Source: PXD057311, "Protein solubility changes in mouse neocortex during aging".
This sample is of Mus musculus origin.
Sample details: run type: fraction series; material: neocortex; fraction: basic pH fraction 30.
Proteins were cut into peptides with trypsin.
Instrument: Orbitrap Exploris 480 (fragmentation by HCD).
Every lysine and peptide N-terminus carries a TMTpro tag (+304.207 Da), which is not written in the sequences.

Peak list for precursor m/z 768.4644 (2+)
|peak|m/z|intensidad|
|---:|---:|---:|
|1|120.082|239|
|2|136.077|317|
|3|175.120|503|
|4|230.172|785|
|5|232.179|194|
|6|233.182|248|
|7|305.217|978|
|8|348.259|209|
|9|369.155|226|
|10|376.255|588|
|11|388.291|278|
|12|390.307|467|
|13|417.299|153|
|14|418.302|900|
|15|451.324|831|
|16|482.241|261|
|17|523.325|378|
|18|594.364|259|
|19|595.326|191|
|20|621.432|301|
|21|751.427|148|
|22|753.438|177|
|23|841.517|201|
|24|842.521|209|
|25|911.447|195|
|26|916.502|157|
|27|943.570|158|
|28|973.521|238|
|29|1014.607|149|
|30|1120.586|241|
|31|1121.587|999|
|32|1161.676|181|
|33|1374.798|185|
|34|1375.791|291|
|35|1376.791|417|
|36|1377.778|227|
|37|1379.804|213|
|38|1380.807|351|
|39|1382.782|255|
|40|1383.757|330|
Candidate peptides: {"AFATGYGLK": "very high"}
Theoretical neutral mass: 1534.9005 Da
Precursor mass error: +9.0 ppm
Cleavages seen: 6 of 8
Order taken from the database: G5-Y6, G7-L8
Labelled peaks: 305.22 -> intact tag | 451.32 -> y1 | 376.26 -> b1 | 523.33 -> b2 | 136.08 -> imm(Y) | 621.43 -> y3 | 594.36 -> b3 | 120.08 -> imm(F) | 842.52 -> y5 isotope | 348.26 -> a1 | 841.52 -> y5